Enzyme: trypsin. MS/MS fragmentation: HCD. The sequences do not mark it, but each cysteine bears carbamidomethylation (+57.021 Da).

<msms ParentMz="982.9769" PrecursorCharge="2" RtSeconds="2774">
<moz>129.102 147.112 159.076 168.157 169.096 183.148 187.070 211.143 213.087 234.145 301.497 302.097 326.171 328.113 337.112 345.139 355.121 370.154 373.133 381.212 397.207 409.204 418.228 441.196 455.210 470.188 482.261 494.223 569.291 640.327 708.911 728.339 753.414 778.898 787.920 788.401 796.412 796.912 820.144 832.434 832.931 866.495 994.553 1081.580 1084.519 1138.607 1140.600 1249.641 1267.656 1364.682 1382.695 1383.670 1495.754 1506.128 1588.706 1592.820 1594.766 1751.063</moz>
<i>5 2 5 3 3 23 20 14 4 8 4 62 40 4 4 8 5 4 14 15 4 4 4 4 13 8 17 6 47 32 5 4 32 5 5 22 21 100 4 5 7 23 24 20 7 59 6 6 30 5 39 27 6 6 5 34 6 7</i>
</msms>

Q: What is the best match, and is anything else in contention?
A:
1. GEDAPLDQ[Deamidated]GSGAILASTFSK [near certain, 99%]

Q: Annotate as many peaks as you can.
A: 796.91 y16++ | 302.10 b3+ | 1138.61 y12+ | 569.29 y5+ | 326.17 internal-PLD | 1382.70 y14+ | 1592.82 y16+ | 753.41 y7+ | 640.33 y6+ | 1267.66 y13+ | 994.55 y10+ | 866.50 y8+ | 183.15 internal-PL-CO | 788.40 y16-NH3++ | 1081.58 y11+ | 187.07 b2+ | 482.26 y4+ | 381.21 y3+ | 373.13 b4+ | 211.14 internal-PL | 455.21 internal-PLDQ[Deamidated] | 470.19 b5+ | 234.15 y2+ | 345.14 a4+ | 832.93 y17++ M+1 | 1249.64 y13-H2O+ | 1495.75 y15+ | 355.12 b4-H2O+ | 1364.68 y14-H2O+ | 159.08 a2+ | 832.43 y17++ | 129.10 y1-H2O+ | 787.92 y16-H2O++ | 397.21 internal-DAPL | 169.10 internal-AP | 147.11 y1+

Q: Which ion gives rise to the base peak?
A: Peak at m/z 796.912, assigned y16++: the last 16 residues (PLDQGSGAILASTFSK), charge 2+.

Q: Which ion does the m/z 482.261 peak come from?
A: The peak at m/z 482.261 is the ion y4+, which here means the last 4 residues (TFSK), charge 1+.